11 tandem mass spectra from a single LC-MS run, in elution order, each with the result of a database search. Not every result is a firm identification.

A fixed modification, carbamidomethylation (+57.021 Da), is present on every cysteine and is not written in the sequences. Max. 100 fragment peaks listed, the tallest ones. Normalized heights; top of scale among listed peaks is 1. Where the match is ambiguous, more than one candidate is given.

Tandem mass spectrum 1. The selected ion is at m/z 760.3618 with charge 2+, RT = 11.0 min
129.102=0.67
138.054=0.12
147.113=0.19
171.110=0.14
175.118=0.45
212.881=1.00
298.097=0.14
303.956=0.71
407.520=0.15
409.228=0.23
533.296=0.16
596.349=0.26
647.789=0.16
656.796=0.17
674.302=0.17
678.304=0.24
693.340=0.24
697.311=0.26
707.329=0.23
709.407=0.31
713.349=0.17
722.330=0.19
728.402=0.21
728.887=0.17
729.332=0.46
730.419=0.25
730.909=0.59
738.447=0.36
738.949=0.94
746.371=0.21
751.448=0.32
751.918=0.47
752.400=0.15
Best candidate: not identified

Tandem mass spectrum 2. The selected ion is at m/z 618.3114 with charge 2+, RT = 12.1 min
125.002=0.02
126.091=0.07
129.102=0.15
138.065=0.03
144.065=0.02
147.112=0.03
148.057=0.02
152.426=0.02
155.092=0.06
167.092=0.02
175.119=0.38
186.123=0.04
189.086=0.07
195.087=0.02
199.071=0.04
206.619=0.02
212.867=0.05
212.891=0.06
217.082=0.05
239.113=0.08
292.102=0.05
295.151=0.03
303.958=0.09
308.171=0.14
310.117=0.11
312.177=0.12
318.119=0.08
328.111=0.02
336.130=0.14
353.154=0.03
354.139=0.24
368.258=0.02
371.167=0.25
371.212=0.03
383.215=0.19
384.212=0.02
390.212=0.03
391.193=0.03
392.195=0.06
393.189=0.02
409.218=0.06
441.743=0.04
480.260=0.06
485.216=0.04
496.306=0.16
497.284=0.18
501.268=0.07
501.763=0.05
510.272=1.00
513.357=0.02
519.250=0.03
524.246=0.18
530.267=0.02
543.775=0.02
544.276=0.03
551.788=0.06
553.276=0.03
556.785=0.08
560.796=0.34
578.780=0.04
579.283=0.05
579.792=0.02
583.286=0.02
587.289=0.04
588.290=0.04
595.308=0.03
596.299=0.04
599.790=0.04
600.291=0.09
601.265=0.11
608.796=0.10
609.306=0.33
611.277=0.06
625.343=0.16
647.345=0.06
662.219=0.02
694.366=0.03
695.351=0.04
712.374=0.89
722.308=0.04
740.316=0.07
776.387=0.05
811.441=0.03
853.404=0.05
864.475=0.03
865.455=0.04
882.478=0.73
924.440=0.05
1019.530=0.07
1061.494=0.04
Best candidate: not identified

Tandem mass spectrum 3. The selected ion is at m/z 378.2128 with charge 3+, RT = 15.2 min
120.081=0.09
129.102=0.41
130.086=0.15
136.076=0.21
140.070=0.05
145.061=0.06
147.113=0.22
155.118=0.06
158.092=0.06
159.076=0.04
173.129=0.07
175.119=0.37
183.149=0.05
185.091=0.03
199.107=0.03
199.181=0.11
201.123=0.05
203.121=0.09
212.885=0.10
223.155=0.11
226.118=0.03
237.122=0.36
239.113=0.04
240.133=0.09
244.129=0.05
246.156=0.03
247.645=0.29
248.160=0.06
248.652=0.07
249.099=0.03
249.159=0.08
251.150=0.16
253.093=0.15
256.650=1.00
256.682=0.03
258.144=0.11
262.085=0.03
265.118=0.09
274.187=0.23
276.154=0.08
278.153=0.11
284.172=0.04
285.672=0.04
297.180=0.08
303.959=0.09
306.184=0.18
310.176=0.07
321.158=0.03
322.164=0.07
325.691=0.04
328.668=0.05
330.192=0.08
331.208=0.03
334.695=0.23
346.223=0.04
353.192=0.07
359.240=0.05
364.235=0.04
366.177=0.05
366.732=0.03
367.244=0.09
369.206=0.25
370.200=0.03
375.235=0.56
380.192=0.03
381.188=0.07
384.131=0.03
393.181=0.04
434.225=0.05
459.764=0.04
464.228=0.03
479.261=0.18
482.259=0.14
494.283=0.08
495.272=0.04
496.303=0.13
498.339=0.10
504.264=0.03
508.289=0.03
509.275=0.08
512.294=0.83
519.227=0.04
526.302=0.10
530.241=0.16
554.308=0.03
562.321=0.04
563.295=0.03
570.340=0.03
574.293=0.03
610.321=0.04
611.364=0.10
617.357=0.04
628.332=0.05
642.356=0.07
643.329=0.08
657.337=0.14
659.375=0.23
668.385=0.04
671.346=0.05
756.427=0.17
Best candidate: not identified

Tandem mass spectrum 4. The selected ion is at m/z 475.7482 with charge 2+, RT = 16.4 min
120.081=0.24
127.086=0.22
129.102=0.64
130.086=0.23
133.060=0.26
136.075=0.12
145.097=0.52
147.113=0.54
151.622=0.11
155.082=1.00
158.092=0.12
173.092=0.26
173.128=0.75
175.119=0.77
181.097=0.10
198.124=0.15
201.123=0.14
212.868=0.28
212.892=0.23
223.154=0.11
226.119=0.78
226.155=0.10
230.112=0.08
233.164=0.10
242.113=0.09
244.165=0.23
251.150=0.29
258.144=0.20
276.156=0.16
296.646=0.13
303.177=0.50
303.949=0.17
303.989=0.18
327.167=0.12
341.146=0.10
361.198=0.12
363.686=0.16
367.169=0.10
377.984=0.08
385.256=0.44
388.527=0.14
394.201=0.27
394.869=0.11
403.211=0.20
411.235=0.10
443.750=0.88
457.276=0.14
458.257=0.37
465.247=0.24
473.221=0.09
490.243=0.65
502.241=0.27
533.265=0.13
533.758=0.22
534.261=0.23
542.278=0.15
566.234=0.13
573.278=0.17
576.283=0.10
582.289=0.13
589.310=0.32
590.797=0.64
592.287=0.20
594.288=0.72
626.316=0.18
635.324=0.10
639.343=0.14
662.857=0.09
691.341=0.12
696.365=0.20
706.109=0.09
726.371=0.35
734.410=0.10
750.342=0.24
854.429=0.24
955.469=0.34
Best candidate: no peptide assigned

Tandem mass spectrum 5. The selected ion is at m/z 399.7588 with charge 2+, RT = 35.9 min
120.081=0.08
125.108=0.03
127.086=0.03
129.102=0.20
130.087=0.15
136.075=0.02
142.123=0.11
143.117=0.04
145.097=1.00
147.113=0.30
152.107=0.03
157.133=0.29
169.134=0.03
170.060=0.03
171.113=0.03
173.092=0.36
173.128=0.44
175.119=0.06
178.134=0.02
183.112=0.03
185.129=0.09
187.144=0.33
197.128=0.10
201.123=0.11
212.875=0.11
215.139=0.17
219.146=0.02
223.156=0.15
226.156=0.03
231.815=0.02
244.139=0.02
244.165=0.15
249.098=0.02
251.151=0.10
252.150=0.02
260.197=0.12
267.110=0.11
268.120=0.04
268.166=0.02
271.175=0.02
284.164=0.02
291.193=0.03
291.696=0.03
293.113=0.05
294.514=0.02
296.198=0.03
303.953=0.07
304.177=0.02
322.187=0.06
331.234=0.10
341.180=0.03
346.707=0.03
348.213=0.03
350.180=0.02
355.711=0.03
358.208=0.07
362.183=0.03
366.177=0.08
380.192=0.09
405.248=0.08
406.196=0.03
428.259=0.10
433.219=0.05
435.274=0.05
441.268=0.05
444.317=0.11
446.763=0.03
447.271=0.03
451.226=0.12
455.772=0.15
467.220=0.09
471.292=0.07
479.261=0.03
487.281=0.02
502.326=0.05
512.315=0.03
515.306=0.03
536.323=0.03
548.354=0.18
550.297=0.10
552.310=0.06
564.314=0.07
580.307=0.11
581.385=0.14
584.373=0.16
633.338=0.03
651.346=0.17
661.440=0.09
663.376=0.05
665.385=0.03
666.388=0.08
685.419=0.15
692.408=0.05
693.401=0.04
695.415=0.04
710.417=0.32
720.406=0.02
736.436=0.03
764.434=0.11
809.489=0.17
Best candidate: LTLLNPK
Certainty: probable, 95%
Alternative assignments: none in contention
PTMs: none
Calculated mass: 797.5011 Da
Mass error: +2.4 ppm
Organism: Homo sapiens
Annotated peaks:
  129.102 y1-H2O
  130.087 y1-NH3
  147.113 y1
  187.144 a2
  197.128 b2-H2O
  215.139 b2
  226.156 y2-H2O
  244.165 y2
  341.180 y3-NH3
  358.208 y3
  471.292 y4
  584.373 y5
  685.419 y6

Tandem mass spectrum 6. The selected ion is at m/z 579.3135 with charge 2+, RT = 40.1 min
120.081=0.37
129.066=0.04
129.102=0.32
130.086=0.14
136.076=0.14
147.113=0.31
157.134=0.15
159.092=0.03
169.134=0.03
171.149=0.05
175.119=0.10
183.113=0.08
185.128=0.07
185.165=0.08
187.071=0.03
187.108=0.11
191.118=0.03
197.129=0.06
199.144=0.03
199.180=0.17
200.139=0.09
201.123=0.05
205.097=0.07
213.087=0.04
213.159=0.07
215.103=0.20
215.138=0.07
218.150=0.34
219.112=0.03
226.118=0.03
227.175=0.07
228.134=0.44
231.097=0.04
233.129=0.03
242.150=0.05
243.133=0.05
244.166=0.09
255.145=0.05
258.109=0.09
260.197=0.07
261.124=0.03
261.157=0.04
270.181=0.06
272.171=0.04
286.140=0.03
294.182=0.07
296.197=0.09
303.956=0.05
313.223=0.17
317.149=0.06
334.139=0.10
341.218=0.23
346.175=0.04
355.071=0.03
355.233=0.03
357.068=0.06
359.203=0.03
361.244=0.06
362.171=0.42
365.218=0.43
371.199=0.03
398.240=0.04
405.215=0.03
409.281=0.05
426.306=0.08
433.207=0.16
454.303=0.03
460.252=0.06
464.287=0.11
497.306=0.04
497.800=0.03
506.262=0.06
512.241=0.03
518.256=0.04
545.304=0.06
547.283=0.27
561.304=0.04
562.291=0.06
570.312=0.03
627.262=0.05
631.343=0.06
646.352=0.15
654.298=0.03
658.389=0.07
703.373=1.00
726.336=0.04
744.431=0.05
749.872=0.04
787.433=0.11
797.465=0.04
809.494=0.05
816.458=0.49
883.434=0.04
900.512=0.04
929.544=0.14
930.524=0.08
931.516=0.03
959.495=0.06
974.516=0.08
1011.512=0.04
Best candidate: AGEIELELQR
Certainty: favoured, 70%
Alternative assignments: something else, outside chance, 30%
Annotated peaks:
  129.066 b2
  175.119 y1
  258.109 b3
  545.304 y4
  570.312 p-H2O²⁺
  658.389 y5
  787.433 y6
  900.512 y7

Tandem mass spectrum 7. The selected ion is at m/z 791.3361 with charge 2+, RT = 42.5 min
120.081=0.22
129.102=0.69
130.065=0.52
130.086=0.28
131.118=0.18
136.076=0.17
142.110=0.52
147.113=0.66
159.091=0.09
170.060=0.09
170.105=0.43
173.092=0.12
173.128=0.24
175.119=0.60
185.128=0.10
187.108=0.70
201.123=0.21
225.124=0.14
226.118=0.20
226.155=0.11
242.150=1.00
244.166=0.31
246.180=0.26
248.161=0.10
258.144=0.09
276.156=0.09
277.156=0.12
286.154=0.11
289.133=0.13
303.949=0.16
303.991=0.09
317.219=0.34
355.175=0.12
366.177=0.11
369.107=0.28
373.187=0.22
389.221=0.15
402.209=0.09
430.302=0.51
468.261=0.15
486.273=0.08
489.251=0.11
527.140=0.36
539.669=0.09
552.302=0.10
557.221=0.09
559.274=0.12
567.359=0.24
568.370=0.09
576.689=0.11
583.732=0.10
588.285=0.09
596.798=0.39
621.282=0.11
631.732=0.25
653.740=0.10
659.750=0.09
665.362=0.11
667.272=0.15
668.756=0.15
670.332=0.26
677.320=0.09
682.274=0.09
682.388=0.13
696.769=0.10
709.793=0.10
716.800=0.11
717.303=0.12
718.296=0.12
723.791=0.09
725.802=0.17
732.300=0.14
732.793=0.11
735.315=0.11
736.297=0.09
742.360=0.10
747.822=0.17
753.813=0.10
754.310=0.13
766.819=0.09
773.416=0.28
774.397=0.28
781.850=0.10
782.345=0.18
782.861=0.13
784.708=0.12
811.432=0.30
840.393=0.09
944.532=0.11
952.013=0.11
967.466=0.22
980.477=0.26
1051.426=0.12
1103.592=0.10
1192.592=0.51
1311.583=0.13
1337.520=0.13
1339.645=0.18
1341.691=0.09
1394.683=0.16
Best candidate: unknown

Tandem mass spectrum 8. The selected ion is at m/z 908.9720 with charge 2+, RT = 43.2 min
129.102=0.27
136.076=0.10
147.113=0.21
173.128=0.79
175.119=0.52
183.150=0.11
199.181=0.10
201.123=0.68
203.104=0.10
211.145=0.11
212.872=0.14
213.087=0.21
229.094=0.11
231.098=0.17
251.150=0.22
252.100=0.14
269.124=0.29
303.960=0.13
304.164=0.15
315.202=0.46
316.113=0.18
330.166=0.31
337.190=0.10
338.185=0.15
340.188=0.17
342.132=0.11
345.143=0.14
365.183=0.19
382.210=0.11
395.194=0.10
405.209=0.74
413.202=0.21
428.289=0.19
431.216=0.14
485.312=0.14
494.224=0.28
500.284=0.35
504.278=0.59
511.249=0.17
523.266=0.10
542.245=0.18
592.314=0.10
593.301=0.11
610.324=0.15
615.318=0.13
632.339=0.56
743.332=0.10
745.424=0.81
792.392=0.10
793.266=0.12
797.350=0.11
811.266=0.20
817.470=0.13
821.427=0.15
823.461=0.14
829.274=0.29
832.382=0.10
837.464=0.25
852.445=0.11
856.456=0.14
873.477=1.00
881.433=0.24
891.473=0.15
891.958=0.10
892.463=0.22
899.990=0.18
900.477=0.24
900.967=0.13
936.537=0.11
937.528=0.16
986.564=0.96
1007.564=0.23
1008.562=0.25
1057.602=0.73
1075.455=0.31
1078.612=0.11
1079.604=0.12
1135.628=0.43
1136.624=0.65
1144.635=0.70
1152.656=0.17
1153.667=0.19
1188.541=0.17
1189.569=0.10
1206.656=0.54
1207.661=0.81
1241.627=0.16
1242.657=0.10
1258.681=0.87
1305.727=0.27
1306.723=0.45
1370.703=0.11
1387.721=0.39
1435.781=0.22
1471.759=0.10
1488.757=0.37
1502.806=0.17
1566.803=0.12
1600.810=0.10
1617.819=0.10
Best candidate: unidentified

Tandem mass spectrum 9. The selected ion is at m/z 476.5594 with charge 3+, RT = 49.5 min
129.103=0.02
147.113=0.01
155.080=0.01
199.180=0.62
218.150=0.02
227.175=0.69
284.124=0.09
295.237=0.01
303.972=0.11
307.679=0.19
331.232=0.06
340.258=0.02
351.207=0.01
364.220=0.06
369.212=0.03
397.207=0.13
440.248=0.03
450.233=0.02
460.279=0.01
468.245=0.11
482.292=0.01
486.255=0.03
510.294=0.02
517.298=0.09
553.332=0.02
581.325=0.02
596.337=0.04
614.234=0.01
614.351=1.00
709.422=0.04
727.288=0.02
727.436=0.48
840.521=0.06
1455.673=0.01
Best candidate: not identified

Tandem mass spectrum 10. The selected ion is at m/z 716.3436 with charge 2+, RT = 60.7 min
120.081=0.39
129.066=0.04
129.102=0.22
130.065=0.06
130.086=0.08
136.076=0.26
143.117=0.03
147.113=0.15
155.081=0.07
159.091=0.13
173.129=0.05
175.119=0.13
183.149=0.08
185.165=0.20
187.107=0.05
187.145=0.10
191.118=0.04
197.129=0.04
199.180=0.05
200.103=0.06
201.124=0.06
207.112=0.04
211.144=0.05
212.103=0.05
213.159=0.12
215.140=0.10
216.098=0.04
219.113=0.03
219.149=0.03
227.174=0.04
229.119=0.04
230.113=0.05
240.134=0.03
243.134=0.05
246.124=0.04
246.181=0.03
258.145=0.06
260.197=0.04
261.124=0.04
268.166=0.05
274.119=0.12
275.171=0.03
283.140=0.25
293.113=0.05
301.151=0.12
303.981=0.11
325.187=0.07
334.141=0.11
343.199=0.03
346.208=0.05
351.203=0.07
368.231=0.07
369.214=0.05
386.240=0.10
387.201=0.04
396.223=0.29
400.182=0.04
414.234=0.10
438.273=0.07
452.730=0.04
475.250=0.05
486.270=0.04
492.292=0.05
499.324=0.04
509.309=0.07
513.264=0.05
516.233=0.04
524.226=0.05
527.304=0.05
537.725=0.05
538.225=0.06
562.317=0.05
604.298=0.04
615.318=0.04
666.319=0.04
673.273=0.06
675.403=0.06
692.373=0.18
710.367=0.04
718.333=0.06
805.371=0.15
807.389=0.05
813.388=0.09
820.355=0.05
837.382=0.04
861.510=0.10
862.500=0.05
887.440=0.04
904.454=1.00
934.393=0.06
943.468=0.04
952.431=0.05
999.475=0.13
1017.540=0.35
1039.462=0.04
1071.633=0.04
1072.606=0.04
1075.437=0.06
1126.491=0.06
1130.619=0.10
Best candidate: unassigned

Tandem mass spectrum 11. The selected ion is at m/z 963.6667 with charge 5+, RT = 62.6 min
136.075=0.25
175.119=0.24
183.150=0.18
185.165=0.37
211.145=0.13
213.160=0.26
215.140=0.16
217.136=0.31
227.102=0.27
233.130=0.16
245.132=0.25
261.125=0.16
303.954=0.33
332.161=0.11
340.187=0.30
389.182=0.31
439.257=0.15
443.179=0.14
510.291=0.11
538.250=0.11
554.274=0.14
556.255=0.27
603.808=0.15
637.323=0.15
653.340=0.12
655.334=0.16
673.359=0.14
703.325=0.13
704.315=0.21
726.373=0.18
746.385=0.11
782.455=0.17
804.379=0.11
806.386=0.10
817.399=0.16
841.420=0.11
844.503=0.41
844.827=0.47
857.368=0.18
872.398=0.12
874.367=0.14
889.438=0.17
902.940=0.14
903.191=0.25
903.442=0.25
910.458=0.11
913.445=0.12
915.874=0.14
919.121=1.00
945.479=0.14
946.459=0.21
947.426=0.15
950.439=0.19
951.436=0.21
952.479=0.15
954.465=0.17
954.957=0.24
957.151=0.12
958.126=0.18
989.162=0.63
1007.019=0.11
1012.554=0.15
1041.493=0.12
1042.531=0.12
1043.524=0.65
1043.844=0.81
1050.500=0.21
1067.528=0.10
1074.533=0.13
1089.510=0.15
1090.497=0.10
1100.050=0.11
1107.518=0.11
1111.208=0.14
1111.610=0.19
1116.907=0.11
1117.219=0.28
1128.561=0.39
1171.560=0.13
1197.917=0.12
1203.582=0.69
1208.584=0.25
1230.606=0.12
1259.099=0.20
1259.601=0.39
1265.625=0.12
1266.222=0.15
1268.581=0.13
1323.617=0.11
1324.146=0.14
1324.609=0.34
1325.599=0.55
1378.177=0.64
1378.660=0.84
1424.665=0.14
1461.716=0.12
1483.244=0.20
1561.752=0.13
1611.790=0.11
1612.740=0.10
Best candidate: not identified

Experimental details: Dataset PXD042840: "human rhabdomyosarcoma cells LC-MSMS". Sample from Homo sapiens. The study asks how the traditional medicine Pien Tze Huang (PZH) inhibits enterovirus A71 replication. Human rhabdomyosarcoma (RD) cells infected with EV-A71 were treated with PZH or PBS for 24 h, and whole-cell proteomes were compared by label-free quantitative proteomics. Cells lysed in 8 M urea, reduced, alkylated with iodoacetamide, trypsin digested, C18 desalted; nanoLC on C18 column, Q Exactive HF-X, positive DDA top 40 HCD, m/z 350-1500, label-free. Sample conditions: strain: RD cell line; EV-A71 strain H; material: cells; medium: DMEM with 2% FBS; treatment: EV-A71 infection + Pien Tze Huang; dose: 20 µg/mL Pien Tze Huang; MOI 0.01; time: 24 h. The proteins were cleaved with trypsin. Precursor fragmentation: HCD.